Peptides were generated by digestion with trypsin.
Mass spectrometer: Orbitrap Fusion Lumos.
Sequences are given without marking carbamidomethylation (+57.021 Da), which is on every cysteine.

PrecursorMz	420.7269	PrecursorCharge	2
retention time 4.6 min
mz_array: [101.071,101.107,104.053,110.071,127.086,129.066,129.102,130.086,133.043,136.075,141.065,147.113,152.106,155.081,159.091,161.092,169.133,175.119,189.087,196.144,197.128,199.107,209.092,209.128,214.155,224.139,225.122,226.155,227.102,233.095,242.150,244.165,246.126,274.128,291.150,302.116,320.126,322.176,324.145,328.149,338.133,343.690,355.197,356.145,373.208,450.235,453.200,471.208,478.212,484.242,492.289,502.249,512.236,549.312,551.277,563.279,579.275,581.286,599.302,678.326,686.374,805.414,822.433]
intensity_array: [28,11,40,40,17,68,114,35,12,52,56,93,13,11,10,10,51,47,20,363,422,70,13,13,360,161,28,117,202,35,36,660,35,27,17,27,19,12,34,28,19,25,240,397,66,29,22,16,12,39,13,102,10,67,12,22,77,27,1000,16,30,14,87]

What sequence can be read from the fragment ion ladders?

From precursor m/z 420.7269 and charge 2+, the neutral mass comes to 839.439 Da.

From a start of water plus a proton (19.018), the y ions read from the C-terminal end:
y1 147.113: +128.095 = K
y2 244.165: +97.052 = P
y3 373.208: +129.043 = E
y4 502.249: +129.041 = E
y5 599.302: +97.053 = P
From: last y ion; to: whole peptide (MH+); difference: 241.14 = possibly L/I + Q (order not shown)

Together the steps give {241.14}PEEPK, with each open stretch written as its mass.

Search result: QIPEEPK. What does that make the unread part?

QI accounts for the 241.14 gap (calc. 241.143).
The whole peptide comes to 839.439 Da, against 839.439 measured.

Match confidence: almost certain
Assignments: {"101.07": "a1", "101.11": "imm. K", "129.10": "y1-H2O", "130.09": "y1-NH3", "147.11": "y1", "199.11": "int PE-CO", "209.09": "int PE-H2O", "214.16": "a2", "224.14": "b2-H2O", "225.12": "b2-NH3", "226.16": "y2-H2O", "227.10": "int PE", "242.15": "b2", "244.17": "y2", "291.15": "y5-H2O++", "322.18": "b3-NH3", "338.13": "int PEE-H2O", "355.20": "y3-H2O", "356.15": "int PEE", "373.21": "y3", "450.24": "b4-H2O", "453.20": "int PEEP", "484.24": "y4-H2O", "502.25": "y4", "579.28": "b5-H2O", "581.29": "y5-H2O", "599.30": "y5"}